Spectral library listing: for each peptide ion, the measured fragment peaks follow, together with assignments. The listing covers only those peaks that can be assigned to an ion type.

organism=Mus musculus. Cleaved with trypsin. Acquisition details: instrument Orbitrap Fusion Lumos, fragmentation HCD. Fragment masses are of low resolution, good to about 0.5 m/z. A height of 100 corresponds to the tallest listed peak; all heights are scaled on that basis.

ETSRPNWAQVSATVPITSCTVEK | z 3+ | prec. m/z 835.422
130.1 6 (y1-NH3+)
159.0 5 (immonium W)
471.7 10 (b8++)
474.3 7 (b4+)
489.4 23 (y9++)
526.9 9 (b9-H2O++)
536.0 34 (b9++)
579.4 5 (y5+)
585.3 30 (b10++)
620.0 13 (b11-H2O++)
628.8 5 (b11++)
666.4 8 (y6+)
706.0 13 (b13-H2O++)
767.4 15 (y7+)
768.4 7 (y7+ iso1)
853.4 9 (b7-H2O+)
871.4 7 (b7+)
880.4 5 (y8+)
942.5 19 (b8+)
943.5 11 (b8+ iso1)
959.6 6 (y9-H2O+)
977.5 100 (y9+)
978.5 52 (y9+ iso1)
1053.5 6 (b9-NH3+)
1070.6 29 (b9+)
1071.5 14 (b9+ iso1)
1076.6 8 (y10+)
1141.6 6 (a10+)
1169.6 20 (b10+)
1177.6 12 (y11+)
1178.7 6 (y11+ iso1)
1248.7 5 (y12+)
1335.8 7 (y13+)
1410.7 7 (b13-H2O+)
1411.7 8 (b13-NH3+)
Probability: 99%